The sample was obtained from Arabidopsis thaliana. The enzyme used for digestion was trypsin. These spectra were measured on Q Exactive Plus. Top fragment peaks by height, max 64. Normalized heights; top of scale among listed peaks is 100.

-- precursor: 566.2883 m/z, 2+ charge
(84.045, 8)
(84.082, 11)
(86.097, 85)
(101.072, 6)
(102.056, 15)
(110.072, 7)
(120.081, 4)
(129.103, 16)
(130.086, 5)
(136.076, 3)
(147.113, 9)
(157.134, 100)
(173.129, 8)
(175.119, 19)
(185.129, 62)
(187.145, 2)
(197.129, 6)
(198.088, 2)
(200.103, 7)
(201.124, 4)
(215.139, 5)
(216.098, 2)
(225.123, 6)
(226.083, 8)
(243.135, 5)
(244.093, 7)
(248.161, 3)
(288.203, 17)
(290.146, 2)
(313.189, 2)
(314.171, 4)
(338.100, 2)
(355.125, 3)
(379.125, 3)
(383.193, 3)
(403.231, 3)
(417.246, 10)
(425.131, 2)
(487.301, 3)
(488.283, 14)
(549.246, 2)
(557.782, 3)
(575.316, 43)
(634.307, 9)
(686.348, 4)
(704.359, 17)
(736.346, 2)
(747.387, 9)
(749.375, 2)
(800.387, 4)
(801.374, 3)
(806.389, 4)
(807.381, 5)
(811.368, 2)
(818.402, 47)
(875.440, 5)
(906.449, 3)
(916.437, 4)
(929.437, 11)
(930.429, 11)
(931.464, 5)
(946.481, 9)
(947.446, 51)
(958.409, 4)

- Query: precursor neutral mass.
  It is 1130.562 Da, since (m/z − 1.00728) × 2 gives that value.

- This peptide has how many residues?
  It has 10 residues.

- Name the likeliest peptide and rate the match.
  #1 ALENESAEIR, probability 99%

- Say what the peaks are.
  immonium E-H2O = 84.045, immonium L/I = 86.097, immonium E = 102.056, a2 = 157.134, y1 = 175.119, b2 = 185.129, internal LE-CO = 215.139, internal EN-CO = 216.098, internal LE-H2O = 225.123, internal EN-H2O = 226.083, internal LE = 243.135, internal EN = 244.093, y2 = 288.203, b3 = 314.171, y3 = 417.246, y4 = 488.283, y5 = 575.316, y6-H2O = 686.348, y6 = 704.359, y7-H2O = 800.387, y7-NH3 = 801.374, y7 = 818.402, y8-H2O = 929.437, y8 = 947.446